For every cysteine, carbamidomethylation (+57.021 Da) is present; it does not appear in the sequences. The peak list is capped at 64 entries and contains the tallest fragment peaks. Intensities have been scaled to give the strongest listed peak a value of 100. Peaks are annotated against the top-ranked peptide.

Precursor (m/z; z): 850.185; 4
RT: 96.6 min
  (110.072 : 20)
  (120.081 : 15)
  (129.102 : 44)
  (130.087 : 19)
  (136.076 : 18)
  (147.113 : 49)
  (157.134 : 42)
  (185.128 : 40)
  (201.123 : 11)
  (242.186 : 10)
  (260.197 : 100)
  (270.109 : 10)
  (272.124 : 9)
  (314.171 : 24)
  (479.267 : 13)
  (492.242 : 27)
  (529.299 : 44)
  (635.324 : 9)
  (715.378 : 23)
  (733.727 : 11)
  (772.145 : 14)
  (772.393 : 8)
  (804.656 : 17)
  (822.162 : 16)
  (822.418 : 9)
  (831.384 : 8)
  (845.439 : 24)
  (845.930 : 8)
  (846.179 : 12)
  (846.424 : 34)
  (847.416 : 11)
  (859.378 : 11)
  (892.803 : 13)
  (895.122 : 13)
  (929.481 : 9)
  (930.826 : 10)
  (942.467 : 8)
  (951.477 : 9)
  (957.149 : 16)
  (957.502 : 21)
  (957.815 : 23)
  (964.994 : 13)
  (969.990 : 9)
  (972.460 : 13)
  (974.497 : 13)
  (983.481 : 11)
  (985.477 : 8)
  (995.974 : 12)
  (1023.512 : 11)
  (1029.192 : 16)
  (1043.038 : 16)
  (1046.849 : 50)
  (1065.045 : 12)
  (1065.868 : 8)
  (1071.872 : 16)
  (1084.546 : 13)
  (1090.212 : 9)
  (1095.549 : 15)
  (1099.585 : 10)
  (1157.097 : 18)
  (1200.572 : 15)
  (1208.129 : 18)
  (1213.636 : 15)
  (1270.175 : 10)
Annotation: 147.113 y1, 260.197 y2, 529.299 y5, 715.378 y6, 846.424 y7, 983.481 y8, 492.242 y8++, 635.324 y11++, 929.481 y16++, 964.994 y17++, 1043.038 y19++, 1099.585 y20++, 1157.097 y21++, 1213.636 y22++, 1270.175 y23++, 892.803 y24+++, 930.826 y25+++, 974.497 y26+++, 1071.872 y28+++, 1095.549 y29+++, 185.128 b2, 314.171 b3, 859.378 b7, 972.460 b8, 1200.572 b10, 1065.045 b19++, 1208.129 b22++, 895.122 b24+++, 957.149 b25+++, 1046.849 b28+++, 1084.546 b29+++, 129.102 y1-H2O, 130.087 y1-NH3, 242.186 y2-H2O, 157.134 a2, 831.384 a7, 845.930 precursor-NH3++++, 270.109 int(PGD), 110.072 imm(H), 120.081 imm(F), 136.076 imm(Y), 846.179 precursor-NH3++++ isotope
Assignment: IAEYMNHLIDIGVAGFRIDASKHMWPGDIK, 50%; alternatively IAEYMNHLIDIGVAGFRLDASKHMWPGDIK, 50%
Mass alone cannot separate the I and L versions.
Observed mass: 3396.711 Da

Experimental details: The sample derives from Homo sapiens. Peptides were produced with trypsin as the protease. Fragmented using HCD.